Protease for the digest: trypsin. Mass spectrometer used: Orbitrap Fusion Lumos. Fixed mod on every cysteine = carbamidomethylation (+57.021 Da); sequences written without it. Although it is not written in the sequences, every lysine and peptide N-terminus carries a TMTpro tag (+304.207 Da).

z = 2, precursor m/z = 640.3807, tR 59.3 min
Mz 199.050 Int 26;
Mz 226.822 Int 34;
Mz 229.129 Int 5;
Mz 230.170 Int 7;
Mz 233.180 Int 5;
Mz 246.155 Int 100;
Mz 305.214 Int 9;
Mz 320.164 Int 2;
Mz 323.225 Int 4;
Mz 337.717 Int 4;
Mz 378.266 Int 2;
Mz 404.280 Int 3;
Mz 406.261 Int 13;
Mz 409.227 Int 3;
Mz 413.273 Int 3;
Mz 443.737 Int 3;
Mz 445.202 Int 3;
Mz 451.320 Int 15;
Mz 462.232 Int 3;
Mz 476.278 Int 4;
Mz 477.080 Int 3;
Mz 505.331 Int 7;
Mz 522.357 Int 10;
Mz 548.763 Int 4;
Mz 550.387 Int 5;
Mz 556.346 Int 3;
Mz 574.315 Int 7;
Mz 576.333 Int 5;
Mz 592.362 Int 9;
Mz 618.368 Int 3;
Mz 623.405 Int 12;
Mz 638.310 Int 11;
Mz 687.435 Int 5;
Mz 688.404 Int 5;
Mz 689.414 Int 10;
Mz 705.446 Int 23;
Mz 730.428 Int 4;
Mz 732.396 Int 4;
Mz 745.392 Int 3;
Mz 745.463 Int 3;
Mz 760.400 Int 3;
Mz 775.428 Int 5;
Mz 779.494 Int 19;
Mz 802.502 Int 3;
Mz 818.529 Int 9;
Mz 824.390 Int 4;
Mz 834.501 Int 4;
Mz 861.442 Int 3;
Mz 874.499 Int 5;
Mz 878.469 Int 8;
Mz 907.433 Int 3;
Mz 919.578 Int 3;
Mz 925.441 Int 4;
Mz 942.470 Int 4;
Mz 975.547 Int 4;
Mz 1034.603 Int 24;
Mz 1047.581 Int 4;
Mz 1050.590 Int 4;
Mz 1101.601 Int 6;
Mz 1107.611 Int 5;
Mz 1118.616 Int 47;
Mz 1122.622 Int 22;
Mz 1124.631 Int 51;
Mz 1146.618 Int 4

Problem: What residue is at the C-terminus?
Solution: R = arginine.

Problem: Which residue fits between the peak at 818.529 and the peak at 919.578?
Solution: Peak-to-peak difference 101.049; matches threonine (T), residue mass 101.048.

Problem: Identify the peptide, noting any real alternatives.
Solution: TVSLITDAR
ID confidence: very high, 99%
Alternative assignments: none

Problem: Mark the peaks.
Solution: y2 at 246.155 | y4 at 462.232 | y6 at 688.404 | y7 at 775.428 | y8 at 874.499 | b1 at 406.261 | b2 at 505.331 | b3 at 592.362 | b4 at 705.446 | b5 at 818.529 | b6 at 919.578 | b7 at 1034.603 | y2-NH3 at 229.129 | y4-NH3 at 445.202 | b4-H2O at 687.435 | a1 at 378.266 | internal VSLI at 413.273 | whole tag at 305.214

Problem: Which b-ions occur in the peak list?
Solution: b1, b2, b3, b4, b5, b6 and b7.

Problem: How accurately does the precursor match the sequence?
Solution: The calculated value is m/z 640.3807, and the resulting error is 0.0 ppm.